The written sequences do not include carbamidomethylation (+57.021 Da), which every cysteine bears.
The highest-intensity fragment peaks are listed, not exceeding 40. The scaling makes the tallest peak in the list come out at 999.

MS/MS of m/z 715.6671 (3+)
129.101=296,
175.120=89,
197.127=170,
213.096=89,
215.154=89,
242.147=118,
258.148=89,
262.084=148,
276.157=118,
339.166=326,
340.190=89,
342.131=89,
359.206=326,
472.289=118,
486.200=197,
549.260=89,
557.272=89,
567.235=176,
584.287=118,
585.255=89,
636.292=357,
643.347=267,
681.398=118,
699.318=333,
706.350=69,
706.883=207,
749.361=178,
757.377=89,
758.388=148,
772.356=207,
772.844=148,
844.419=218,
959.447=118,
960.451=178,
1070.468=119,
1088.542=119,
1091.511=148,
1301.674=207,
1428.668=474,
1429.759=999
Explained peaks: 175.12 [y1], 242.15 [b2], 339.17 [b3-17], 342.13 [PDE internal], 359.21 [y3], 472.29 [y4], 486.20 [b4-17], 584.29 [b5-18], 585.26 [b10-17^2], 643.35 [y6], 699.32 [b6-18], 772.36 [y14^2], 844.42 [y8], 959.45 [y9], 1428.67 [y13]
Best hit: QLNM(+15.99)VDPDEKDSNGNLPSR - 99%
Theoretical neutral mass: 2143.9804 Da | Precursor error: -0.4 ppm | Intensity explained: 41% | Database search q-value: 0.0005

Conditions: The origin of the sample is Cicer arietinum. Sample conditions: material: seed; extract: TiO2 phosphopeptide enrichment. Enzymatic digestion was performed using trypsin. The peptides were measured on TripleTOF 6600.